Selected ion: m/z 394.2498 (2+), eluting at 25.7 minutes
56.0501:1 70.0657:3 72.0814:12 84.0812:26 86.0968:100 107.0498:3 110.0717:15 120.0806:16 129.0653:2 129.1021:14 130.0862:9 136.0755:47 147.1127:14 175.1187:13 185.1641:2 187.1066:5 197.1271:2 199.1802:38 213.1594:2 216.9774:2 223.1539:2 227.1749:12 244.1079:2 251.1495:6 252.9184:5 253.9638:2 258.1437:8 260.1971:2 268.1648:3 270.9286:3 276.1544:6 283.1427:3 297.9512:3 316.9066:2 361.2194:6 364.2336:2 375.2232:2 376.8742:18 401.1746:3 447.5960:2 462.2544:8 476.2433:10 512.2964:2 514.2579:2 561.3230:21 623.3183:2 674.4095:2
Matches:
* IIVSVEK, probability 99%
Modified residues: none; Molecular formula: C36H66N8O11; Calculated monoisotopic mass: 786.4851 Da; Matched intensity: 61%; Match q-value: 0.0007; Protein match: Serine/threonine-protein kinase BUR1 (SGV1, P23293); Protein positions: 91-97; Species: Saccharomyces cerevisiae; Neutral mass: 786.485 Da; Order not shown by the fragments: none
Peak assignments: imm(L/I) = 86.0968; a2+ = 199.1802; imm(K-NH3) = 84.0812; y5+ = 561.3230; y1-H2O+ = 129.1021; y1+ = 147.1127; imm(V) = 72.0814; b2+ = 227.1749; y1-NH3+ = 130.0862; y4+ = 462.2544; y2-H2O+ = 258.1437; y2+ = 276.1544; int. VS = 187.1066; y6+ = 674.4095; int. IV = 213.1594; y3+ = 375.2232; int. IV-CO = 185.1641

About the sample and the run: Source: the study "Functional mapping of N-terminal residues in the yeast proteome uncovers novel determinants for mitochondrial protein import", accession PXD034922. The biological material was derived from Saccharomyces cerevisiae. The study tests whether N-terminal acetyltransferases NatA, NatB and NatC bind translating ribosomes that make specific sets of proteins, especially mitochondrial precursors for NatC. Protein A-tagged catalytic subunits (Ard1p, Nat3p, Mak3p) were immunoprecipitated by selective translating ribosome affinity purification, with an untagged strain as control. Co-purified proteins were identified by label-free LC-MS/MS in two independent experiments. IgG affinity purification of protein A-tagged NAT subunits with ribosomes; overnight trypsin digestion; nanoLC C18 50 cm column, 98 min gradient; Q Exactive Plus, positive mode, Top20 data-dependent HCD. The sample: strain: BY4741; material: cells; genotype: ARD1-protein A tagged; treatment: bait Ard1p (NatA); extract: IgG affinity purification of translating ribosomes (sel-TRAP). Proteolytic enzyme: trypsin. Fragmentation | HCD.